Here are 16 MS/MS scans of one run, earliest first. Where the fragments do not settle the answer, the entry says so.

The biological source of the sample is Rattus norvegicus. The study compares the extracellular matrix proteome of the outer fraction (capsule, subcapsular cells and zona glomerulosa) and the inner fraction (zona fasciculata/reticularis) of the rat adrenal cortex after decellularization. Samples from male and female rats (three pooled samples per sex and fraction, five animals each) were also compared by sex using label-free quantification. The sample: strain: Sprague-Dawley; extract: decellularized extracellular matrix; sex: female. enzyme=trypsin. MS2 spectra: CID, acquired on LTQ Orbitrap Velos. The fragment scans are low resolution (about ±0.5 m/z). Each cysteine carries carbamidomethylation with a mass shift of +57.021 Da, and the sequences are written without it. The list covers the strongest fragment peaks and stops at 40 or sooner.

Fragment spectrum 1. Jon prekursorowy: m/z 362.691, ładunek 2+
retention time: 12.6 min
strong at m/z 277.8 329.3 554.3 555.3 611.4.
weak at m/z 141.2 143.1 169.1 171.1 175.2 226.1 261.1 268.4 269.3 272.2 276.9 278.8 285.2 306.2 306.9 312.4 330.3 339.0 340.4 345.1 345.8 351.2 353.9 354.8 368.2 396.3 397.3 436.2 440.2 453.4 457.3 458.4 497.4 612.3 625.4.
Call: [-17.0265]-QNGGIPR, more likely than not, 70%
Annotation:
ion	m/z
y2	272.2
b2	226.1
precursor-H2O++	353.9

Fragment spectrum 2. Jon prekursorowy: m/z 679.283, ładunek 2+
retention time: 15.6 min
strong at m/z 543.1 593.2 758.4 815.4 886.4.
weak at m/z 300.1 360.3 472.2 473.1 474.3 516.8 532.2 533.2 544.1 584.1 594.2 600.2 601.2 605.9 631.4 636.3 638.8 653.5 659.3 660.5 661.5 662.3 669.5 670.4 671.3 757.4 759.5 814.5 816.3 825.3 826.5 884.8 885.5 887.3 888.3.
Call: not identified

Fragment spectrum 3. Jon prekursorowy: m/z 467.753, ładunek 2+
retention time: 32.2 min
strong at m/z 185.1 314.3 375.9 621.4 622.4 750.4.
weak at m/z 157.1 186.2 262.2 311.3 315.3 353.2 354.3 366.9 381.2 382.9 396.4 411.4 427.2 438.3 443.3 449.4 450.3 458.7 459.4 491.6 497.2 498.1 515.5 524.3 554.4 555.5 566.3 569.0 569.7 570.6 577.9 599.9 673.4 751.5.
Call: ALEPYVSR, highly likely, 95%
Chemical formula: C42H67N11O13; Stretches of unproven order: A1-L2, Y5-V6, S7-R8
Annotation:
ion	m/z
y2	262.2
y4	524.3
y5	621.4
y5++	311.3
y6	750.4
y6++	375.9
b2	185.1
b3	314.3
b6	673.4
y6-H2O++	366.9
y1-H2O or a2	157.1
y5 13C	622.4
y6 13C	751.5

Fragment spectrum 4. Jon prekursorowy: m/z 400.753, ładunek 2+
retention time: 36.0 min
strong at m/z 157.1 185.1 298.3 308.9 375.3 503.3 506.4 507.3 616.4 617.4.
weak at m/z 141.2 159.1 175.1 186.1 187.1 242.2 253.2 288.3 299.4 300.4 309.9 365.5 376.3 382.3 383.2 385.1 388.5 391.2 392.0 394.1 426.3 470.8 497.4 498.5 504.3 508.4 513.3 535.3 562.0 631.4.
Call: ALIQSIR, highly likely, 95%
Chemical formula: C35H65N11O10; Stretches of unproven order: A1-L2
Annotation:
ion	m/z
y1	175.1
y2	288.3
y3	375.3
y4	503.3
y5	616.4
y5++	308.9
b2	185.1
b3	298.3
b4	426.3
b5	513.3
y1-H2O or a2	157.1
precursor-H2O++	392.0
y3 13C	376.3
y4 13C	504.3
y5 13C	617.4

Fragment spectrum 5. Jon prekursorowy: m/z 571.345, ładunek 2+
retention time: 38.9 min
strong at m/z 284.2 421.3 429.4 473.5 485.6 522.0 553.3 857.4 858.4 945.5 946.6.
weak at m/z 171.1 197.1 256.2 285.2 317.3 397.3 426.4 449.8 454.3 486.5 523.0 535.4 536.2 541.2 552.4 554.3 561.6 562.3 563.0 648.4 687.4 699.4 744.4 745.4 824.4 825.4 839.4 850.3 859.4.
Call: VAILGQLYHK, more likely than not, 75%
Annotation:
ion	m/z
y9++	522.0
b2	171.1
b4	397.3
b5	454.3
a3	256.2
a5	426.4
y2 or b3	284.2
precursor-H2O++	562.3

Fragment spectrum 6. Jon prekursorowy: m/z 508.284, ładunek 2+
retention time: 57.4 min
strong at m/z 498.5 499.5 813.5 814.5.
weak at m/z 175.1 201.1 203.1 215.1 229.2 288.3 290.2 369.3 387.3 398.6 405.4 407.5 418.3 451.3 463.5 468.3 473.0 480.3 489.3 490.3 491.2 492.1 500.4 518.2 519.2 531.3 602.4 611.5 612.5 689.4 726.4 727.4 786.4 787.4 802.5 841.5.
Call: AMSDLPLLR, almost certain, 98%
Chemical formula: C44H78N12O13S; Stretches of unproven order: P6-L8
Annotation:
ion	m/z
y4	498.5
y5	611.5
y6	726.4
y7	813.5
y8++	473.0
b2	203.1
b3	290.2
b5	518.2
b8	841.5
b4-H2O	387.3
a5	490.3
precursor-H2O++	499.5
b5 13C	519.2
y5 13C	612.5
y6 13C	727.4
y7 13C	814.5

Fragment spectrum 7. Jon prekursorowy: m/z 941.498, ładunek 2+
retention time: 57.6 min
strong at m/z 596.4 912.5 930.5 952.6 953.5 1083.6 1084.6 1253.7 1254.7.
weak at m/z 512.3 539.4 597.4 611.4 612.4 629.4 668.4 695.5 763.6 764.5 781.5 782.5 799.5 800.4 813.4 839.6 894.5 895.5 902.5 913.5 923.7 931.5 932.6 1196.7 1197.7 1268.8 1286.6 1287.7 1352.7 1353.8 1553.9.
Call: SGLGSQVGLMP[+15.9949]GSVGPIGPR, almost certain, 99%
Chemical formula: C80H136N24O26S; Stretches of unproven order: S1-Q6, G12-S13, P16-I17, G18-R20
Annotation:
ion	m/z
y5	539.4
y6	596.4
y7	695.5
y9	839.6
y10	952.6
y11	1083.6
y12	1196.7
y13	1253.7
y14	1352.7
b7	629.4
b9	799.5
b10	930.5
b14	1286.6
b17	1553.9
y8-H2O	764.5
b6-H2O	512.3
b7-H2O	611.4
b8-H2O	668.4
b9-H2O	781.5
b10-H2O	912.5
b14-H2O	1268.8
a10	902.5
precursor-H2O++	932.6
y6 13C	597.4
b9 13C	800.4
b10 13C	931.5
y10 13C	953.5
y11 13C	1084.6
y12 13C	1197.7
y13 13C	1254.7
b14 13C	1287.7
y14 13C	1353.8

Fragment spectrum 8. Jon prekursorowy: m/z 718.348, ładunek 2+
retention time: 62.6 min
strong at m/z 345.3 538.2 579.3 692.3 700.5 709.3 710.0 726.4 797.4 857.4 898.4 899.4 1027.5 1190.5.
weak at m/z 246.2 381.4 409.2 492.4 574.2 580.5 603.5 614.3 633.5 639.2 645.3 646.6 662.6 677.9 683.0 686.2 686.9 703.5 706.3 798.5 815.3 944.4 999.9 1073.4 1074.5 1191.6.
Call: [-17.0265]-QPSLETAM[+15.9949]SFVAR, almost certain, 99%
Chemical formula: C62H98N16O21S; Stretches of unproven order: Q1-P2, S3-L4, A12-R13
Annotation:
ion	m/z
y2	246.2
y3	345.3
y4	492.4
y5	579.3
y6	726.4
y7	797.4
y8	898.4
y9	1027.5
y11++	614.3
b4	409.2
b5	538.2
b6	639.2
b8	857.4
b9	944.4
b11	1190.5
b7-H2O	692.3
b10-H2O	1073.4
precursor-H2O++	709.3
y5 13C	580.5
y7 13C	798.5
y8 13C	899.4
b11 13C	1191.6

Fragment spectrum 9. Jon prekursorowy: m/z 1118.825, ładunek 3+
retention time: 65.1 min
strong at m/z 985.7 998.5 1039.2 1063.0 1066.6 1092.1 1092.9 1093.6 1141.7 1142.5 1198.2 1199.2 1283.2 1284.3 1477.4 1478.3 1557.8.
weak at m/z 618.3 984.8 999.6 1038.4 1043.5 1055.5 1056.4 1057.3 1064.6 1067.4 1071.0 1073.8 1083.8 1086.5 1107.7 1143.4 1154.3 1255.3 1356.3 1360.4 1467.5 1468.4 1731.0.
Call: QICPFGSGIIVGPDDSAVDM[+15.9949]DECKEPDVCK, about even, 60%
Annotation:
ion	m/z
y5	618.3
y19++	1092.1
y20++	1141.7
y21++	1198.2
y23++	1283.2
y27++	1477.4
b10	1073.8
b20++	1038.4
y27-H2O++	1468.4
b10-H2O	1055.5
b10-NH3	1056.4

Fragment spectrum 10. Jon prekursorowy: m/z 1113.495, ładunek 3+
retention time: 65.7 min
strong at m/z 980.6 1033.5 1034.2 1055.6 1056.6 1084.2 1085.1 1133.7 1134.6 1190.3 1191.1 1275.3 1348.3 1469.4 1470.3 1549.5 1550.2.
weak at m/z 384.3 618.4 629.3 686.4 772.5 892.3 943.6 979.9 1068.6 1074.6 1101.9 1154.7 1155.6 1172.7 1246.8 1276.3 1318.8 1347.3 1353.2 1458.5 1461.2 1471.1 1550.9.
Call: QICPFGSGIIVGPDDSAVDMDECKEPDVCK, highly likely, 90%
Chemical formula: C139H220N36O51S4; Stretches of unproven order: Q1-I2, P4-F5, G12-E25, P26-K30
Annotation:
ion	m/z
y5	618.4
y19++	1084.2
y20++	1133.7
y21++	1190.3
y22++	1246.8
y23++	1275.3
y24++	1318.8
y25++	1347.3
y27++	1469.4
y27+++	979.9
y28++	1549.5
y28+++	1033.5
b11	1172.7
b3-H2O	384.3
b5-NH3	629.3
b6-NH3	686.4
b7-H2O	772.5
b9-NH3	943.6
b11-H2O	1154.7
y18++ or b10-H2O	1055.6
b27-H2O++ or b27-NH3++	1458.5

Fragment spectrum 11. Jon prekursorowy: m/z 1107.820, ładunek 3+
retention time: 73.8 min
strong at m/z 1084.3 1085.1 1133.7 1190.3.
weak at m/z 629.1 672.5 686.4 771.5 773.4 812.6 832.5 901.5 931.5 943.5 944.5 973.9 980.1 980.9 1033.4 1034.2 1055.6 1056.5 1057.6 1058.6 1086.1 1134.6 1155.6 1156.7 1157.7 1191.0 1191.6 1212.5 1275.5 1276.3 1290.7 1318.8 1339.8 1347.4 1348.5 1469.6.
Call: [-17.0265]-QICPFGSGIIVGPDDSAVDMDECKEPDVCK, highly likely, 90%
Chemical formula: C139H217N35O51S4; Stretches of unproven order: Q1-I2, P4-F5, G8-I9, P13-K30
Annotation:
ion	m/z
y18++	1055.6
y19++	1084.3
y20++	1133.7
y21++	1190.3
y23++	1275.5
y24++	1318.8
y25++	1347.4
y27+++	980.1
y28+++	1033.4
b5	629.1
b6	686.4
b7	773.4
b9	943.5
b10	1056.5
b11	1155.6
b12	1212.5
b9 13C	944.5
b10 13C	1057.6
b11 13C	1156.7

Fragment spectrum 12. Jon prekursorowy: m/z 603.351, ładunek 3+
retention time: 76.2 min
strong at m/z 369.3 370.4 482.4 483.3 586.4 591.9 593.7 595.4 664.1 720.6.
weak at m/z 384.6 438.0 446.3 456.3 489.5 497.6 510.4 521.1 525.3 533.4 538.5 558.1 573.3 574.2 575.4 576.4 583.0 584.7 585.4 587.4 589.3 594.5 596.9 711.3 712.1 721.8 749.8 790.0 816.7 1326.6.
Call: VSSLPLTEAPAFILPPR, highly likely, 90%
Chemical formula: C85H138N20O23; Stretches of unproven order: V1-F12, P15-R17
Annotation:
ion	m/z
y3	369.3
y4	482.4
y5	595.4
b13	1326.6
b13++	664.1
b14++	720.6
b10-H2O++	489.5
y13++ or b14-H2O++	711.3
y3 13C	370.4

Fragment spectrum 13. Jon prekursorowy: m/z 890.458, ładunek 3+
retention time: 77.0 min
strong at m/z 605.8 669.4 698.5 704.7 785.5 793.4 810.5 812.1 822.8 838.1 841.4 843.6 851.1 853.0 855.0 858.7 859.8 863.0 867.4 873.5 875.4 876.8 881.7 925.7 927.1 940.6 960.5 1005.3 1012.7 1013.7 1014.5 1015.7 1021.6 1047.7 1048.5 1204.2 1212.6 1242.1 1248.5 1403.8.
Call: ISEISMEGAEPGQVSAASPLANLIER, highly likely, 90%
Chemical formula: C113H189N31O41S; Stretches of unproven order: I1-M6, G8-A9, P11-V14, S15-A17, P19-A21, N22-E25
Annotation:
ion	m/z
y8	925.7
y9	1012.7
y12	1242.1
y16++	812.1
y17++	876.8
y19++	940.6
y20++	1005.3
b10	1047.7
b21++	1013.7
b25++	1248.5
y6-NH3	698.5
b10 13C	1048.5

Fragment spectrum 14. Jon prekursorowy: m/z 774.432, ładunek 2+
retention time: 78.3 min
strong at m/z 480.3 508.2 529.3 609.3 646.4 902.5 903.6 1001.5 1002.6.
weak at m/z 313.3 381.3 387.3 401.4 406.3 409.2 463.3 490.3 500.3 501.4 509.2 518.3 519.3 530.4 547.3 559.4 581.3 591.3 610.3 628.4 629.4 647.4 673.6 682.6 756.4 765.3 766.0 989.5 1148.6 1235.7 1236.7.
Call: AIQSFVPFVDVVAR, highly likely, 90%
Chemical formula: C73H114N18O19; Stretches of unproven order: A1-I2, P7-V9, D10-R14
Annotation:
ion	m/z
y5	559.4
y8	902.5
y9	1001.5
y9++	501.4
y10	1148.6
y11	1235.7
y12++	682.6
b3	313.3
b5	547.3
b6	646.4
b9	989.5
y11-H2O++	609.3
b5-H2O	529.3
b6-H2O	628.4
precursor-H2O++	765.3
b6 13C	647.4
y8 13C	903.6
y9 13C	1002.6
y11 13C	1236.7

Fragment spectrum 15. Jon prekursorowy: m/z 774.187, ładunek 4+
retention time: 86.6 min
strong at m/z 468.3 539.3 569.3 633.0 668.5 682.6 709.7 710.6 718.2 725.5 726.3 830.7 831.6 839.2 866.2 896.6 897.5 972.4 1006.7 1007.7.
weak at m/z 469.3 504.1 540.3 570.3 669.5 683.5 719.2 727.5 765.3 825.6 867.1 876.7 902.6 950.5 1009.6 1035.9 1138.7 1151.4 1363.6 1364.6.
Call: VEGGPVPLESSVLVAIEPAGSVPALGVTPPVR, highly likely, 90%
Chemical formula: C140H233N35O43; Stretches of unproven order: V1-V6, P7-V12, I16-E17, P18-V22, P23-L25, P29-R32
Annotation:
ion	m/z
y4	468.3
y5	569.3
y6	668.5
y7	725.5
y10	1006.7
y10++	504.1
y15++	709.7
y17++	830.7
y18++	866.2
y20++	972.4
b6	539.3
b13++	633.0
b14++	682.6
b15++	718.2
b17++	839.2
y4 13C	469.3
b6 13C	540.3
y5 13C	570.3
y6 13C	669.5
y7 13C	726.3
y10 13C	1007.7

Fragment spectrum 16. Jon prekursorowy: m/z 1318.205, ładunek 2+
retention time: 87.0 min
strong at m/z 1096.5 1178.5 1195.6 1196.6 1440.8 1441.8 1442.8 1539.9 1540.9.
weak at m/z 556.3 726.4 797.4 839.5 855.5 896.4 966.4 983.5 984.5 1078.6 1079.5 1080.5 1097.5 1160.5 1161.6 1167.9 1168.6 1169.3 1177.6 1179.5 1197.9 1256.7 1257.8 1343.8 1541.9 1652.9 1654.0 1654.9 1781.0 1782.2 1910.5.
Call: NANPSELEQIVPSPAFILAAESLPK, highly likely, 90%
Chemical formula: C119H191N29O38; Stretches of unproven order: N1-N3, P4-L7, P14-K25
Annotation:
ion	m/z
y12	1256.7
y13	1343.8
y14	1440.8
y15	1539.9
y16	1652.9
y17	1781.0
y22++	1168.6
b7	726.4
b8	855.5
b9	983.5
b10	1096.5
b11	1195.6
y5-NH3	556.3
b9-NH3	966.4
b10-H2O	1078.6
b10-NH3	1079.5
b11-H2O	1177.6
b11-NH3	1178.5
b9 13C	984.5
b10-NH3 13C	1080.5
b10 13C	1097.5
b11-NH3 13C	1179.5
b11 13C	1196.6
y14 13C	1441.8
y15 13C	1540.9
y16 13C	1654.0
y17 13C	1782.2